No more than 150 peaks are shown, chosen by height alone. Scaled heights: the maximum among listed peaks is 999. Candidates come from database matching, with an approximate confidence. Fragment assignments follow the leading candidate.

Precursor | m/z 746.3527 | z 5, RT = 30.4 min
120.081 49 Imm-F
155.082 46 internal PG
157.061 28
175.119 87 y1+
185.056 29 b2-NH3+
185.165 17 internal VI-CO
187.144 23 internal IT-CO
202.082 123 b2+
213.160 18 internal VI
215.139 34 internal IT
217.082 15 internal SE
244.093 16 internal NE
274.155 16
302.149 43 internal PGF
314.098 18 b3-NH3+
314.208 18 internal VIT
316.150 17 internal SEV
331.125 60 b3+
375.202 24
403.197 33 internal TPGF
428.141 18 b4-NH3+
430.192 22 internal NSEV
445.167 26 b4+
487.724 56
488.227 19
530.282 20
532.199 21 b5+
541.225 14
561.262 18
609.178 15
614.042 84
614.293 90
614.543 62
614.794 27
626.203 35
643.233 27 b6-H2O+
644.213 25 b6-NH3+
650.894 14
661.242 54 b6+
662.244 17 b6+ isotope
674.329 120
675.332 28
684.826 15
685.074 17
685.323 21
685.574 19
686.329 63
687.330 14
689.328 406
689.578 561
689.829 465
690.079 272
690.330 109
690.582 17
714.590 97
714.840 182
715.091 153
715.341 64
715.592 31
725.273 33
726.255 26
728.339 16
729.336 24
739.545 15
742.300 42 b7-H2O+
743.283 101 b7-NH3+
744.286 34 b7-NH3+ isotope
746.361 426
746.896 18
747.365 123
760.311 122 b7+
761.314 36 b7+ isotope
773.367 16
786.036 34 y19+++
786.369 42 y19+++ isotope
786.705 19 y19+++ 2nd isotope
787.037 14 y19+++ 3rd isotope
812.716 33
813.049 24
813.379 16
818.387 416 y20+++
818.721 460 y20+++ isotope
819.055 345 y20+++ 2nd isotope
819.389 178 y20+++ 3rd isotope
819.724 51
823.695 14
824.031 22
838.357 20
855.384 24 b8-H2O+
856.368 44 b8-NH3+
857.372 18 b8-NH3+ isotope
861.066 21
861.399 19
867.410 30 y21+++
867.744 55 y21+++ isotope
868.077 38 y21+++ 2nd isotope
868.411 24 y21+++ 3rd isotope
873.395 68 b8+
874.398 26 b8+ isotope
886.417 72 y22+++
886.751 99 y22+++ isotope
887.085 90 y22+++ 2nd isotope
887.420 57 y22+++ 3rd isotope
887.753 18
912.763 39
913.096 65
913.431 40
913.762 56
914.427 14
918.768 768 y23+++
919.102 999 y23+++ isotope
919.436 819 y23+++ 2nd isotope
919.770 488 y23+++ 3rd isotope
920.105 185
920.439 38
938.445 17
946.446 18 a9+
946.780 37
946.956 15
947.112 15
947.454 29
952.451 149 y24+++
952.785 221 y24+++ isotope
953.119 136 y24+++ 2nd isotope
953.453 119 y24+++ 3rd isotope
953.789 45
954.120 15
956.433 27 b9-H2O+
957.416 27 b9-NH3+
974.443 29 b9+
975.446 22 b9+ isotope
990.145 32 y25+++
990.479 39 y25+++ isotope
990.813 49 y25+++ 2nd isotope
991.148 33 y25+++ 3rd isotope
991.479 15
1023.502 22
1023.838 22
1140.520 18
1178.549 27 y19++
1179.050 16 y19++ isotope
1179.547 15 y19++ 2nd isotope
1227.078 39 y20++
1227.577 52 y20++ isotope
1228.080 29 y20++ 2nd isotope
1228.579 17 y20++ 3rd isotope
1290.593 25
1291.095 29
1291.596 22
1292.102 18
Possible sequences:
#1 SNENSEVITPGFPPNHDQGEQYEHNRVHKPDR 0.90
Theoretical neutral mass: 3726.7160 Da | Mass error: +3.0 ppm | Bonds covered: 13 of 31 | Protein: Zinc transporter ZIP10 (SLC39A10, Q9ULF5) | Residues: 240-271 | Measured neutral mass: 3726.727 Da | Order not fixed by the main ion series: S1-N2, P14-D31

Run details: The sample derives from Homo sapiens. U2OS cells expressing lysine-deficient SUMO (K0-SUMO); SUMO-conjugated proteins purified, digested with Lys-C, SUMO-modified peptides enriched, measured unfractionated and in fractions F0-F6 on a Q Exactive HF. The sample: strain: U2OS; material: cells; extract: SUMO-modified peptides enriched; method: Q Exactive HF, fractionated; fraction: fraction 3. Fragmentation technique: HCD.